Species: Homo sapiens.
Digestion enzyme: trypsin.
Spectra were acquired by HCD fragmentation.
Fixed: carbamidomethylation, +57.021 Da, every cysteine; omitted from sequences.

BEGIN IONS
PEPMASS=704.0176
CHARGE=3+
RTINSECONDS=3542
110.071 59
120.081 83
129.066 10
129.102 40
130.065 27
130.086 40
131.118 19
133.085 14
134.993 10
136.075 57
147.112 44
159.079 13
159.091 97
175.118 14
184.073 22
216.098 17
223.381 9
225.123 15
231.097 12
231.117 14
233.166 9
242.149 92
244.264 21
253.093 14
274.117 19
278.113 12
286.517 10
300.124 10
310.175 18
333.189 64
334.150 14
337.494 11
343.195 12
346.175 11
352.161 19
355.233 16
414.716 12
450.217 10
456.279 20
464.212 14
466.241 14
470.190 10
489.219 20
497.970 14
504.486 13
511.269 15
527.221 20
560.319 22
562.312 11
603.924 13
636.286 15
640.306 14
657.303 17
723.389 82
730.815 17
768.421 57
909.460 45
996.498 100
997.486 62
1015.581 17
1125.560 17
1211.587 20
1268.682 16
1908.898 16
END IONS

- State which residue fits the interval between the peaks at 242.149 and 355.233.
  gap=113.084; residue=leucine or isoleucine (L/I); residue mass=113.084

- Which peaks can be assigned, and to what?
  996.498 y7; 159.091 immonium W; 242.149 b2; 723.389 y5; 333.189 y2; 136.075 immonium Y; 909.460 y6; 147.112 y1; 129.102 y1-H2O; 130.086 y1-NH3; 560.319 y4; 456.279 b4; 1211.587 y9; 274.117 internal SW; 216.098 internal SQ; 355.233 b3; 225.123 b2-NH3; 343.195 internal QLT; 278.113 internal YN; 129.066 internal GA

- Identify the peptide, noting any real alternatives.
  * IQLTWEGASQSWYNLWK, probability 0.99

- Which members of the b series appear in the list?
  b2, b3 and b4.

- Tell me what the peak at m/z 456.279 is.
  The ion b4 accounts for m/z 456.279: the first 4 residues (IQLT), charge 1+.